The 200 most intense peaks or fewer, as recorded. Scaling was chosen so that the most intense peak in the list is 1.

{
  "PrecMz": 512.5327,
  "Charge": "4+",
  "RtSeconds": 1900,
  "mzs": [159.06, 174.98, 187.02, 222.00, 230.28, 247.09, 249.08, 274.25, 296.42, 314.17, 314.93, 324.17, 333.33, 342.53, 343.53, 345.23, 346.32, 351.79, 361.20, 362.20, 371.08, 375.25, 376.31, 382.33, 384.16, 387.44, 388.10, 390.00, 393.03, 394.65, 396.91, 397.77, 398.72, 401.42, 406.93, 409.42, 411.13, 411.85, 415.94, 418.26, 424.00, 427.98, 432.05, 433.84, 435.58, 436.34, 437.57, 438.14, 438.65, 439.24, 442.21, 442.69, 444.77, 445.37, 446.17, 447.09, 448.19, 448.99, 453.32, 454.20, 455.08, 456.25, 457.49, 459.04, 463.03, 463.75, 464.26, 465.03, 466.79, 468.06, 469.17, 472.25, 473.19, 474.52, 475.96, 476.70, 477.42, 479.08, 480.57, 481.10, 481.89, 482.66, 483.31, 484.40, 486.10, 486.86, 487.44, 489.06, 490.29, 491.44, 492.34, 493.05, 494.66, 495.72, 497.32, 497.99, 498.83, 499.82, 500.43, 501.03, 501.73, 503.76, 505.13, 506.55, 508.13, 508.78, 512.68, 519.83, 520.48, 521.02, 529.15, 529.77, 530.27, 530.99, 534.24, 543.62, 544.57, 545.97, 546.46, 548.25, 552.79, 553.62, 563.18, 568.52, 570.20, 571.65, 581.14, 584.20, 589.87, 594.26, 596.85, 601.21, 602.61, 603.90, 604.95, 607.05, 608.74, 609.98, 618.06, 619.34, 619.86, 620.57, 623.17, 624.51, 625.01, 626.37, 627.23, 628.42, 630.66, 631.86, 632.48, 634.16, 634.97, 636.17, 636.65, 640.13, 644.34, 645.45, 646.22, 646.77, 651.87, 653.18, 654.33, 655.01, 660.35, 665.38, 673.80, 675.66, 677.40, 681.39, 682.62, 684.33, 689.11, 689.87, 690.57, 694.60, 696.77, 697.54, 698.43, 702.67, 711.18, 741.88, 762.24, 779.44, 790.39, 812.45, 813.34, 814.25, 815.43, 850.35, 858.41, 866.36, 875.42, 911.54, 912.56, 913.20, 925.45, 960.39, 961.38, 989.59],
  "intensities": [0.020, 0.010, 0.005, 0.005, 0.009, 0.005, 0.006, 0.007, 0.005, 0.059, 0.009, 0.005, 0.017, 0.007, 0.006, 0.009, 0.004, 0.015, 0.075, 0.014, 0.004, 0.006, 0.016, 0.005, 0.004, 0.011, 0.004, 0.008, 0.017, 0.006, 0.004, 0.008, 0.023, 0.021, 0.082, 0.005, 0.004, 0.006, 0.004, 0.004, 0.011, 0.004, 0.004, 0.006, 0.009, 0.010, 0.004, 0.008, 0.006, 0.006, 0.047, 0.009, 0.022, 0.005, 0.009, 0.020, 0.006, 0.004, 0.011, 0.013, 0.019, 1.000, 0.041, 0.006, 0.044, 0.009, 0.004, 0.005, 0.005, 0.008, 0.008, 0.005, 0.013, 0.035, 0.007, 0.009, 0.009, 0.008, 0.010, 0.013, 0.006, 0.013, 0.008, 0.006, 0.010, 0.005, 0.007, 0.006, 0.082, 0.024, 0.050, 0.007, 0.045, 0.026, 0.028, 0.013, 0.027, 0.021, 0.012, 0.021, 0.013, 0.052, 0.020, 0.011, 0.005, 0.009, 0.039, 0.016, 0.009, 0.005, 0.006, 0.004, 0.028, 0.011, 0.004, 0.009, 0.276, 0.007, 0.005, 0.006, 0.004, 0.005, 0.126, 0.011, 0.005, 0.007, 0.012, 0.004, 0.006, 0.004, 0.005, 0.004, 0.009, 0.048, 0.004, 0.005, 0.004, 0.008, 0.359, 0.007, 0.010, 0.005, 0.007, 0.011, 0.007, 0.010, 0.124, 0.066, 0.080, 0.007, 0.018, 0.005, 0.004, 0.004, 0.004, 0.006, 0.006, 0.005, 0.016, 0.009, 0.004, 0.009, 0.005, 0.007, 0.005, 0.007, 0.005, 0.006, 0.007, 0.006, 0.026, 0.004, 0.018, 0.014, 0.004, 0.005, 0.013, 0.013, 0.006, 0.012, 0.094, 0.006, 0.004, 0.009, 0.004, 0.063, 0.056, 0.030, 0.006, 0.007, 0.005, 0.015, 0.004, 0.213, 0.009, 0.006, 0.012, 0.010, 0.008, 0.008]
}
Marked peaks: y2 361.20; y3 490.29; y4 627.23; y4^2 314.17; b3^2 401.42; b4^2 444.77; b6^2 544.57; b7^2 618.06; b8^2 711.18; b10^3 563.18; immonium W 159.06; y2 M+1 362.20; y3 M+1 491.44; y4 M+1 628.42
Ranking:
1. [TMT6plex]-DK[TMT6plex]VSQAFWHEWR (confidence 99%)
Modifications: a TMT 6/10/11-plex tag on the N-terminus and a TMT 6/10/11-plex tag on K2 | Chemical formula: C90[13C]8H141N23[15N]2O23 | Calculated monoisotopic mass: 2046.0841 Da | Bonds covered: 7 of 11 | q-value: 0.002 | From protein: Fumarate reductase flavoprotein subunit (frdA, P00363) | Location: 289-300 | Species: Escherichia coli | Order taken from the database: D1-V3, Q5-A6, W11-R12

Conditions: The sample analysed here came from Escherichia coli. Experimental condition: strain: DH5-alpha; material: cell lysate digest; medium: LB broth. Digestion was done with trypsin. Precursors were fragmented using CID; instrument: Orbitrap Fusion. Fragment m/z values are accurate only to about 0.5.